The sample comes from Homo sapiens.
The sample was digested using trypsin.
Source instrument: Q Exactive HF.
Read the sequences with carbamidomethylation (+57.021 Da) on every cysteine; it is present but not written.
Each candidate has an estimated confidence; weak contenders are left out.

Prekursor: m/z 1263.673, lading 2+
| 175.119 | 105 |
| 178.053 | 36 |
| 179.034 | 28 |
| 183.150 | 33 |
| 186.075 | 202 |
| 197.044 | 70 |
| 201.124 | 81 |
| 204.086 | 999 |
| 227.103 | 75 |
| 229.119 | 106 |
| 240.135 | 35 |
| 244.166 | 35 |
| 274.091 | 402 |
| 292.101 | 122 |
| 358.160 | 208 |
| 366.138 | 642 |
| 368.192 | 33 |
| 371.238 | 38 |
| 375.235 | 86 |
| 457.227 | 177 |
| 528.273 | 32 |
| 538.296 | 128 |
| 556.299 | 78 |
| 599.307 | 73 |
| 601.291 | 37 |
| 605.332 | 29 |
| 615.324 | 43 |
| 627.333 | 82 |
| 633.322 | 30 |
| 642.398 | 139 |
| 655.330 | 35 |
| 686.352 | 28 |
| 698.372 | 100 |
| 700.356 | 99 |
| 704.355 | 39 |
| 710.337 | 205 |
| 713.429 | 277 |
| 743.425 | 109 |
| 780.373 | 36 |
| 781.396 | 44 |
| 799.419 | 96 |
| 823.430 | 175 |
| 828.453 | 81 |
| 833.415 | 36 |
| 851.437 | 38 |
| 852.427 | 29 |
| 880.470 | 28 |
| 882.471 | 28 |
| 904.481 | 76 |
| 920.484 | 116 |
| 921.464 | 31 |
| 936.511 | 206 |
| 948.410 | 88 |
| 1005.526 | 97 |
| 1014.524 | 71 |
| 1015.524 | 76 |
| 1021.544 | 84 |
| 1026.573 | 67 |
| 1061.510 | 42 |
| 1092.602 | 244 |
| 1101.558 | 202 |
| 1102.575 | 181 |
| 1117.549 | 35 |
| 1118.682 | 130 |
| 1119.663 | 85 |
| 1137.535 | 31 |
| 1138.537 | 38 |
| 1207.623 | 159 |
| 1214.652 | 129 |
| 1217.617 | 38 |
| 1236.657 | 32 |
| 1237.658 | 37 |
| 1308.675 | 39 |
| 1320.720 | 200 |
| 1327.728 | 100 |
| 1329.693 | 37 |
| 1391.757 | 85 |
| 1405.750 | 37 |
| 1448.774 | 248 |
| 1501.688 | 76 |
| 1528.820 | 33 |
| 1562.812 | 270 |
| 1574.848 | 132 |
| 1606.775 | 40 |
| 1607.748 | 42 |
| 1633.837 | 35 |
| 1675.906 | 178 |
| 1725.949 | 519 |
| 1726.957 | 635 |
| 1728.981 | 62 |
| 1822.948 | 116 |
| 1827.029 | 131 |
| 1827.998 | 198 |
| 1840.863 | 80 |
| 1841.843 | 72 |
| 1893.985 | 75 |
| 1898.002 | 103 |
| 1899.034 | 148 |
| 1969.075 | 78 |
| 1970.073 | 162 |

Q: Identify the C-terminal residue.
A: R, that is, arginine.

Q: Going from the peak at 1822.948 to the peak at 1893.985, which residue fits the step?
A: A gap of 71.037 fits alanine (A), residue mass 71.037.

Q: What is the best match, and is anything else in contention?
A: ASLLTM[Oxidation]AFLNGALDGVILGDYLSR, very high, 99%

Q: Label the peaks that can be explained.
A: 175.119 = y1, 244.166 = a3, 375.235 = y3, 538.296 = y4, 605.332 = a6, 615.324 = b6-H2O, 633.322 = b6, 686.352 = b7-H2O, 704.355 = b7, 710.337 = y6, 823.430 = y7, 833.415 = b8-H2O, 851.437 = b8, 936.511 = y8, 1092.602 = y10, 1117.549 = b11-H2O, 1207.623 = y11, 1320.720 = y12, 1391.757 = y13, 1448.774 = y14, 1562.812 = y15, 1675.906 = y16, 1822.948 = y17, 1893.985 = y18

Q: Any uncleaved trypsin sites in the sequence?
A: None.

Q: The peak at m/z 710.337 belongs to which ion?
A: The peak at m/z 710.337 comes from y6, that is, the last 6 residues (GDYLSR), charge 1+.